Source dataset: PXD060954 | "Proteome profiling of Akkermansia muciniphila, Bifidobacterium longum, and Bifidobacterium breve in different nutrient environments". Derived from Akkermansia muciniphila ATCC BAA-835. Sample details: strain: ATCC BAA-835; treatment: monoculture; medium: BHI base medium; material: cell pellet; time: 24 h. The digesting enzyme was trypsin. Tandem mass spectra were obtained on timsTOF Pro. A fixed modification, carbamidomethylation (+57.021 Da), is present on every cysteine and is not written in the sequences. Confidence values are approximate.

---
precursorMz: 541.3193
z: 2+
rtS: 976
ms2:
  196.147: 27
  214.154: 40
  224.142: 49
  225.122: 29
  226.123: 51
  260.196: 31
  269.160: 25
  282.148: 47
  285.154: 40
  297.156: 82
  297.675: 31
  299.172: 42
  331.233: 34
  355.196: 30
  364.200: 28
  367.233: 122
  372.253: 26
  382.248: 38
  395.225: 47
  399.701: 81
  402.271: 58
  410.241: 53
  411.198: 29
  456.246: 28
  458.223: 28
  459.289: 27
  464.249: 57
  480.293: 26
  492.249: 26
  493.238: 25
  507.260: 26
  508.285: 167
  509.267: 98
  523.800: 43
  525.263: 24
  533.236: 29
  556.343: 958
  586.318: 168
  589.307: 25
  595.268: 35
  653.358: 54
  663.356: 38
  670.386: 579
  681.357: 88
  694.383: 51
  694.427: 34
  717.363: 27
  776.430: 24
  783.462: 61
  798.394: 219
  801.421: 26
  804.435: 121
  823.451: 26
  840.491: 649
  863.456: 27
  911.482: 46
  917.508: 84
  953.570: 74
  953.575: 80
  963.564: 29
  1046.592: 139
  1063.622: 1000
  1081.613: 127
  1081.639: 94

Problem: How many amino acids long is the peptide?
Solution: 11 residues.

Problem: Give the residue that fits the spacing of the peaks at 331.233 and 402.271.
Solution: Difference 71.038, in line with alanine (A) (residue mass 71.037).

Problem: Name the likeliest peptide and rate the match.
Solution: QLGLNPGAALK (very high, 99%)

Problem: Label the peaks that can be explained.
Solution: a2 214.154 | b2-18 224.142 | b2-17 225.122 | y2 260.196 | b3-17 282.148 | internal-GLN 285.154 | internal-PGAA 297.156 | b3 299.172 | y3 331.233 | b4-17 395.225 | y4 402.271 | internal-PGAAL 410.241 | y5 459.289 | b5-18 508.285 | b5-17 509.267 | y6 556.343 | y7-17 653.358 | y7 670.386 | y8 783.462 | b9-18 804.435 | y9 840.491 | b10-18 917.508 | y10 953.575 | prec 1081.639

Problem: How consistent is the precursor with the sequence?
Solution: Against the calculated m/z of 541.3218, the error is -4.7 ppm.